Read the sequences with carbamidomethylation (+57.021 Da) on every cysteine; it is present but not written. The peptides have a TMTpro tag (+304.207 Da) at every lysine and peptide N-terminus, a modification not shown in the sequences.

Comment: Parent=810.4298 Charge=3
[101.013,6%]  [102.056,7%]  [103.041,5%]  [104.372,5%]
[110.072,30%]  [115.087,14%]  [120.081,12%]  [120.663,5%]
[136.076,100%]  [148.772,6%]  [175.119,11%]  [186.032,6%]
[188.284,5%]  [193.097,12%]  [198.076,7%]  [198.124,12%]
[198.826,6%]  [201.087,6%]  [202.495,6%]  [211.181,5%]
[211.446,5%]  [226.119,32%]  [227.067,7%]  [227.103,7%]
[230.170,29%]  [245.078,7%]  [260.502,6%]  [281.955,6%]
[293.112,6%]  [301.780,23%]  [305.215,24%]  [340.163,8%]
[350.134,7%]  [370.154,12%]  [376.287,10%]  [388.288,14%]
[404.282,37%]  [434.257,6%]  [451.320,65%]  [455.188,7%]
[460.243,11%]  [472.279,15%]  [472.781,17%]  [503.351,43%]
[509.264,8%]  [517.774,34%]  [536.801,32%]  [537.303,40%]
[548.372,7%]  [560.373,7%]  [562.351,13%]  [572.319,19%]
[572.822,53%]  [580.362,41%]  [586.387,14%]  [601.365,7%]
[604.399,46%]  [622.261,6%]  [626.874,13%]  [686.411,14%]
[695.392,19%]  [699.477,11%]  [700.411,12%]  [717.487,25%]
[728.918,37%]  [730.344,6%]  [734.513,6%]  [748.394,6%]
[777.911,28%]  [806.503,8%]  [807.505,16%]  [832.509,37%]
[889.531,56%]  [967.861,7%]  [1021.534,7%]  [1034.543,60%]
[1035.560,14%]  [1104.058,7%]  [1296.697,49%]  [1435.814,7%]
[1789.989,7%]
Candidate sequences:
- VVTIDGYEDVPQNDEK (near certain, 99%)
Chemical formula: C94[13C]14H171N21[15N]4O37 | Calculated monoisotopic mass: 2428.2619 Da | Precursor error: +2.3 ppm | Intensity explained: 52% | Backbone bonds with an ion: 10 of 15 | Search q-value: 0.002 | Residues the ladder does not order: Y7-V10, P11-N13
Annotation:
102.056: immonium E
136.076: immonium Y
198.124: internal PQ-CO
226.119: internal PQ
227.067: internal ED-H2O
245.078: internal ED
293.112: internal YE
305.215: intact tag
340.163: internal PQN
350.134: internal GYE
376.287: a1
404.282: b1
451.320: y1
455.188: internal PQND
460.243: y5-H2O++
503.351: b2
509.264: y6-NH3++
517.774: y6++
562.351: y2-H2O
580.362: y2
586.387: b3-H2O
604.399: b3
695.392: y3
699.477: b4-H2O
717.487: b4
832.509: b5
889.531: b6
1034.543: y6

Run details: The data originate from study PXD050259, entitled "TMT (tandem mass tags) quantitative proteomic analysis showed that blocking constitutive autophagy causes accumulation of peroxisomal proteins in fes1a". Taxonomy: Arabidopsis thaliana. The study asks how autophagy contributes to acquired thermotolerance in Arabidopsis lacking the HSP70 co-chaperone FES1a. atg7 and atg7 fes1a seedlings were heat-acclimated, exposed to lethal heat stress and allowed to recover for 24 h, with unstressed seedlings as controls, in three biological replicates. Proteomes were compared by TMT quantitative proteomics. Conditions of this sample: material: seedlings; medium: MS solid medium. For digestion, trypsin was used. Acquired on Q Exactive HF with HCD.